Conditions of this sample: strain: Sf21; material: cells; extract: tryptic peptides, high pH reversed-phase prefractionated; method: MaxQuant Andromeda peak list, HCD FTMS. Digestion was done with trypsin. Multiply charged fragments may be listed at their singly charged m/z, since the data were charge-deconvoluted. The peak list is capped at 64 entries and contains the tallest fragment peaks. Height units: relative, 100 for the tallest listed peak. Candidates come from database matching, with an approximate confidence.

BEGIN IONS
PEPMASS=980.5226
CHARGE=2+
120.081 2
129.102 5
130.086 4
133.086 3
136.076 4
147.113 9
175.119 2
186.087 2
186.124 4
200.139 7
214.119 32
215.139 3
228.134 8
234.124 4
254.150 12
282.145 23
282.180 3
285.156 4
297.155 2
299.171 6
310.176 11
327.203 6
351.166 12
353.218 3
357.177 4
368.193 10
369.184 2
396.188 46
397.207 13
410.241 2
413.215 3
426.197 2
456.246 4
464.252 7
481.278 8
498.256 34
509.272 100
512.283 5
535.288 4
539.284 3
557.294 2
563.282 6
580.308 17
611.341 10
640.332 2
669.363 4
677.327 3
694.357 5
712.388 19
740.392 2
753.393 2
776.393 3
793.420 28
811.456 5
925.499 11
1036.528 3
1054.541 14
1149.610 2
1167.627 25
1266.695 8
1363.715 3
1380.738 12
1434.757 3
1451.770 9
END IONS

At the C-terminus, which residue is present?
K = lysine.

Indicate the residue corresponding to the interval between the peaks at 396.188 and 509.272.
The gap comes to 113.084. The residue that fits is leucine or isoleucine (L/I), residue mass 113.084.

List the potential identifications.
[Gln->pyro-Glu]-QAVNLANVLENVTITSYK
Reliability: 99%

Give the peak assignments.
y1-H2O = 129.102, y1-NH3 = 130.086, Imm-Y = 136.076, y1 = 147.113, internal AN = 186.087, internal VN-CO = 186.124, internal NL-CO = 200.139, internal VN = 214.119, internal TI = 215.139, internal NL = 228.134, a3 = 254.150, b3 = 282.145, internal AVN = 285.156, internal NLA = 299.171, y2 = 310.176, internal VNL = 327.203, internal LEN = 357.177, a4 = 368.193, b4 = 396.188, y3 = 397.207, internal NLAN = 413.215, internal NVLE = 456.246, a5 = 481.278, y4 = 498.256, b5 = 509.272, b6-NH3 = 563.282, b6 = 580.308, y5 = 611.341, b7-NH3 = 677.327, b7 = 694.357, y6 = 712.388, b8-NH3 = 776.393, b8 = 793.420, y7 = 811.456, y8 = 925.499, y9-H2O = 1036.528, y9 = 1054.541, y10 = 1167.627, y11 = 1266.695, y12-NH3 = 1363.715, y12 = 1380.738, y13-NH3 = 1434.757, y13 = 1451.770

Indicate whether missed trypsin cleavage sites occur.
There are none.

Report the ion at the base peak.
The peak at m/z 509.272 is b5: the first 5 residues (QAVNL), charge 1+.

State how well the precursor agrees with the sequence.
The calculated m/z is 980.5229, so the error is -0.3 ppm.

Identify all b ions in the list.
b3, b4, b5, b6, b7 and b8.